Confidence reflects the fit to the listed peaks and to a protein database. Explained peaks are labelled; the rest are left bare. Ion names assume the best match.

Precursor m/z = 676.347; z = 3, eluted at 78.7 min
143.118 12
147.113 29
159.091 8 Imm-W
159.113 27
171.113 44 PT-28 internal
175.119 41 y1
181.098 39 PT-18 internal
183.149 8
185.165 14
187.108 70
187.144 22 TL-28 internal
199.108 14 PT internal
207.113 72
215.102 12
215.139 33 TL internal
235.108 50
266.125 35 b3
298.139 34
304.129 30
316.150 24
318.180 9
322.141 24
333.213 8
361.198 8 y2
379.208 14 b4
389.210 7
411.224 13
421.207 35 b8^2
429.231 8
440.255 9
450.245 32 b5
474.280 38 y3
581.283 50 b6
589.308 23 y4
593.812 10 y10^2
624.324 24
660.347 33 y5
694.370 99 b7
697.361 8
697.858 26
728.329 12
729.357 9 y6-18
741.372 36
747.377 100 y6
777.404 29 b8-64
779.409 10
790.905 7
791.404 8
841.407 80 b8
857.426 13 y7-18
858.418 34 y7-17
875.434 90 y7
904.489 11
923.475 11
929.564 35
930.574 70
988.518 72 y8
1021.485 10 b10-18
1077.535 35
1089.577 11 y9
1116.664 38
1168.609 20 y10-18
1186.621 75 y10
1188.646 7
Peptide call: AGHIAMLM[Oxidation]PTLQSADLWR 0.99
Mods: oxidation on M8; Formula: C89H143N25O25S2; Protein: Proline--tRNA ligase (proS, A1B1L0); Protein positions: 64-81; Residues whose order the peaks leave open: A1-H3

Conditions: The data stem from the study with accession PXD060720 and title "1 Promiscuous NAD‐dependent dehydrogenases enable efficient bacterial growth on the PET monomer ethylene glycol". Origin (species): Paracoccus denitrificans SD1. Conditions of this sample: material: cells. Peptides were generated by digestion with trypsin. The spectra come from Orbitrap Exploris 480, and fragmentation was by HCD.